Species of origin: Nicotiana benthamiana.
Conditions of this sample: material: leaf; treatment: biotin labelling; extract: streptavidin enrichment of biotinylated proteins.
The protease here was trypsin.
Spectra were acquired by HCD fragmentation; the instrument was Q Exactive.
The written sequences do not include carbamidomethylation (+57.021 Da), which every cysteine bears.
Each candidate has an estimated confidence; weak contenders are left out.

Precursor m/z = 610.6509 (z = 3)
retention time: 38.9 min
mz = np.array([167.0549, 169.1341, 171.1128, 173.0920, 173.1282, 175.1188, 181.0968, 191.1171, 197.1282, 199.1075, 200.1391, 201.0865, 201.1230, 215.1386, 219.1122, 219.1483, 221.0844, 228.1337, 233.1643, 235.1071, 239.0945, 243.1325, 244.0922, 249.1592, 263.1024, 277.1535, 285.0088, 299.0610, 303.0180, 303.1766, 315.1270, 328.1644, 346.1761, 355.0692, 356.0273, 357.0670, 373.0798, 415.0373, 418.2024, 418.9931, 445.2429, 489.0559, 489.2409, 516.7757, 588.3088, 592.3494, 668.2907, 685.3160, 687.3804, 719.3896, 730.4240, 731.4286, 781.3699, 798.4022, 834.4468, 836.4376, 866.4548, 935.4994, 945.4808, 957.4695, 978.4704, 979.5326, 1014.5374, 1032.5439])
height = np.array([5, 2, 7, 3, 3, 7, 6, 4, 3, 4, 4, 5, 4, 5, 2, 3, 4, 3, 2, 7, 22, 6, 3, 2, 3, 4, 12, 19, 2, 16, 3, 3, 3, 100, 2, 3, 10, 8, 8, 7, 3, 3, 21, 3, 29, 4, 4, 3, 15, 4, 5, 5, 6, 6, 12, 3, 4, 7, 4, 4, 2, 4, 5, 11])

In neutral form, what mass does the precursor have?
1828.931 Da; that is (m/z − 1.00728) times 3.

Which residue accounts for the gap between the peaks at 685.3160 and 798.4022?
The difference is 113.0862, which corresponds to leucine or isoleucine (L/I), residue mass 113.0841.

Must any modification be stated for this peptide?
Negative.

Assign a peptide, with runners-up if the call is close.
EAAENIGLPTFVVADAGR
Chance of being right: 99%
Other candidates: -

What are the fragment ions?
588.3088 y6, 489.2409 y5, 303.1766 y3, 687.3804 y7, 834.4468 y8, 1032.5439 y10, 418.2024 y4, 175.1188 y1, 935.4994 y9, 798.4022 b8, 781.3699 b8-NH3, 1014.5374 y10-H2O, 201.0865 b2, 668.2907 b7-NH3, 346.1761 internal PTF, 173.0920 a2, 315.1270 internal AEN, 244.0922 internal DAG, 685.3160 b7, 445.2429 internal PTFV, 328.1644 internal PTF-H2O, 516.7757 y10²⁺

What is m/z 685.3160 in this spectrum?
The m/z 685.3160 peak is b7, meaning the first 7 residues (EAAENIG), charge 1+.